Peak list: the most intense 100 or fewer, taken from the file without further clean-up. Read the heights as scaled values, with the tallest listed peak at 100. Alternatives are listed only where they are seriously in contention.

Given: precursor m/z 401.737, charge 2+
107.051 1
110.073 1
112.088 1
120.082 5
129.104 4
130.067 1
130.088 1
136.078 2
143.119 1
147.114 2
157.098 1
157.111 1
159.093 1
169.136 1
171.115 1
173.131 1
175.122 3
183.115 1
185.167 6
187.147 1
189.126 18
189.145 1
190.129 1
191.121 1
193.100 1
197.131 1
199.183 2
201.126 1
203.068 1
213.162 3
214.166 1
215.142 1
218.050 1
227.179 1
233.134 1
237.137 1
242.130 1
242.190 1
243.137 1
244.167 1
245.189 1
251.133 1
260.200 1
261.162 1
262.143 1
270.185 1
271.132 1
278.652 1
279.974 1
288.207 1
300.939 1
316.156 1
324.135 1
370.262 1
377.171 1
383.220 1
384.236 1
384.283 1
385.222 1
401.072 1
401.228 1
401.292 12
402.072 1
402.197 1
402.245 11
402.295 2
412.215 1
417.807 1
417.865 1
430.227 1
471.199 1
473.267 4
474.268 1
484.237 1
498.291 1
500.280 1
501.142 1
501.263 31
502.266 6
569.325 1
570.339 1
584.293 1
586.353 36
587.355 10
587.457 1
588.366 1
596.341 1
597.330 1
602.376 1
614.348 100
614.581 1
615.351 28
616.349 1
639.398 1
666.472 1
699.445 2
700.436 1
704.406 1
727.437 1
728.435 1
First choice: RWSALIG
ID confidence: highly likely, 95%
Chemical formula: C37H59N11O9
Calculated monoisotopic mass: 801.4497 Da
Intensity explained: 71%
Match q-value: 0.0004
Identified fragments:
614.348 b5
586.353 a5
501.263 b4
615.351 b5 isotope
189.126 y2
587.355 a5 isotope
502.266 b4 isotope
473.267 a4
199.183 int LI-CO
616.349 b5 2nd isotope
430.227 b3
727.437 b6
190.129 y2 isotope
227.179 int LI
242.130 b4-H2O²⁺
484.237 b4-NH3
412.215 b3-H2O
474.268 a4 isotope
159.093 Imm-W
171.115 y2-H2O
112.088 Imm-R-NH3
728.435 b6 isotope
251.133 b4²⁺
596.341 b5-H2O

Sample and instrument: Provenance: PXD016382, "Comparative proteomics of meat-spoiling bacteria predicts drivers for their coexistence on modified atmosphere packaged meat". Sample conditions: material: bacterial cells; medium: meat simulation medium; time: exponential growth phase. Enzyme: trypsin. Note that the data were acquired on Q Exactive HF-X with HCD fragmentation.